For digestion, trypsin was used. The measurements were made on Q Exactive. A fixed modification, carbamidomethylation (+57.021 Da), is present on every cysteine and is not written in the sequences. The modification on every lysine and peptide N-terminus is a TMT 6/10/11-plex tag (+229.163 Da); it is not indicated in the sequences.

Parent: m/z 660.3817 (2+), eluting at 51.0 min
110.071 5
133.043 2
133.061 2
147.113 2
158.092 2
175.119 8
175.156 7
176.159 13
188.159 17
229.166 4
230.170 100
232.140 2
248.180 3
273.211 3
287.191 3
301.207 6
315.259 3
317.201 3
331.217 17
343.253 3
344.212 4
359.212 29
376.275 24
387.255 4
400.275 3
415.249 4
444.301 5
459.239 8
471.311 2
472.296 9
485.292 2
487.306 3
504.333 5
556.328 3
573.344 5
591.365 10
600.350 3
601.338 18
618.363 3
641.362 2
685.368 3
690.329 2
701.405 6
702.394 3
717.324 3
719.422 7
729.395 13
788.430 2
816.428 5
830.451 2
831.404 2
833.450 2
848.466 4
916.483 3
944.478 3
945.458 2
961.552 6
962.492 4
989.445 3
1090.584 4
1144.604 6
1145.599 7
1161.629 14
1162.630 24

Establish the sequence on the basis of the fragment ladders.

Charge 2+ and m/z 660.3817 put the neutral mass of the precursor at 1318.749 Da.

Stepping through the y ions from the C-terminus, beginning from water plus a proton (19.018):
y1 376.275: +357.257 = K(+229.16)
y2 504.333: +128.058 = Q
y3 591.365: +87.032 = S
y4 719.422: +128.057 = Q
y5 848.466: +129.044 = E
y6 961.552: +113.086 = L/I
Intact peptide (MH+) less the final y ion: 358.20 = E with the terminal +229.16

The b series is read from the N-terminus and starts from a proton (1.007):
b1 359.212: +358.205 = E with the terminal +229.16
b2 472.296: +113.084 = L/I
b3 601.338: +129.042 = E
b4 729.395: +128.057 = Q
b5 816.428: +87.033 = S
b6 944.478: +128.050 = Q
From the last b ion to the whole peptide (MH+ - H2O): 357.27 = K(+229.16)

Peptide: ELEQSQK | calculated mass: 1318.750 Da. Telling L from I takes more than these masses.

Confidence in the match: confident
Annotation: tag ion = 230.170; a1 = 331.217; b1 = 359.212; y1 = 376.275; a2 = 444.301; b2 = 472.296; y2-NH3 = 487.306; y2 = 504.333; a3 = 573.344; y3 = 591.365; b3 = 601.338; a4 = 701.405; y4-NH3 = 702.394; y4 = 719.422; b4 = 729.395; a5 = 788.430; b5 = 816.428; y5-H2O = 830.451; y5 = 848.466; b6 = 944.478; y6 = 961.552